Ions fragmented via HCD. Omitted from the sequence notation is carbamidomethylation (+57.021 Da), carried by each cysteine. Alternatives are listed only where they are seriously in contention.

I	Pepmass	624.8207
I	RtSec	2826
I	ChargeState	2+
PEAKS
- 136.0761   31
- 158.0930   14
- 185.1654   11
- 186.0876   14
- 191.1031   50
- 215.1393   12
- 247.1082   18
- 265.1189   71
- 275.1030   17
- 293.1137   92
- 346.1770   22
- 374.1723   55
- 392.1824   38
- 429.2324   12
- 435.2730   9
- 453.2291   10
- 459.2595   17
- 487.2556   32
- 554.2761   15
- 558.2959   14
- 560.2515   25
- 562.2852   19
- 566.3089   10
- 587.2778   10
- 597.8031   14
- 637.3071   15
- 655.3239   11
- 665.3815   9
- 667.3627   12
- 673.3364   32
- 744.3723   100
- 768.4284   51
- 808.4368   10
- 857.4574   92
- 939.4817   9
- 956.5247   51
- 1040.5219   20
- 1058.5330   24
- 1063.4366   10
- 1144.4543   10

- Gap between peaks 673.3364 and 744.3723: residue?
  Gap: 71.0359 | Match: alanine (A) | Residue mass: 71.0371

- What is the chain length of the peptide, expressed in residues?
  11 residues.

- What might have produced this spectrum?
  EYVIALHMTTA (99%)

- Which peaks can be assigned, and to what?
  y2 +TA = 191.1031; y5 +HMT = 560.2515; y6 +L = 673.3364; y7 +A = 744.3723; y8 +I = 857.4574; y8^2 = 429.2324; y9 +V = 956.5247; b2 +EY = 293.1137; b3 +V = 392.1824; b9 = 1058.5330; y6-H2O = 655.3239; b2-H2O = 275.1030; b3-H2O = 374.1723; b4-H2O = 487.2556; b5-H2O = 558.2959; b7-H2O = 808.4368; b8-H2O = 939.4817; b9-H2O = 1040.5219; a2 = 265.1189; internal-IALH = 435.2730; internal-ALHM = 453.2291; immonium Y = 136.0761

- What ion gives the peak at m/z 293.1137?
  For m/z 293.1137, the assignment is b2: the first 2 residues (EY), charge 1+.

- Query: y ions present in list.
  y2, y5, y6, y7, y8 and y9.

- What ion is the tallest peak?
  Peak m/z 744.3723 -> y7: the last 7 residues (ALHMTTA), charge 1+.

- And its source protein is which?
  Recoverin (RCVRN, P35243), residues 85 to 95.